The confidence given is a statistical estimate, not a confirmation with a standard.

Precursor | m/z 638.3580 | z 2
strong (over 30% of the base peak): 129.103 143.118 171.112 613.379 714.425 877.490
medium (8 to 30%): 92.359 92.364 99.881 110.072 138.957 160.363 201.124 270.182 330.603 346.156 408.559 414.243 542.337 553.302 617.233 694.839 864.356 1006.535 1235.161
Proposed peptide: GIVEYTAKPAAR [very high]
Elemental formula: C57H94N16O17
Mass error: +2.5 ppm
Intensity explained: 54%
Bond coverage: 7 of 11
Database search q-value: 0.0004
Neutral mass: 1274.701 Da
Order taken from the database: G1-I2, P9-R12
Identified fragments: 171.112 b2 | 714.425 y7 | 613.379 y6 | 143.118 a2 | 877.490 y8 | 414.243 y4 | 553.302 y10(2+) | 1006.535 y9 | 542.337 y5 | 270.182 b3

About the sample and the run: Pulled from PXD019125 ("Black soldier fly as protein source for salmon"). Origin (species): Salmo salar. The sample: material: skin mucus; time: 7 weeks of feeding. Proteins were digested with trypsin. The instrument in this experiment was Q Exactive; ions were fragmented by HCD.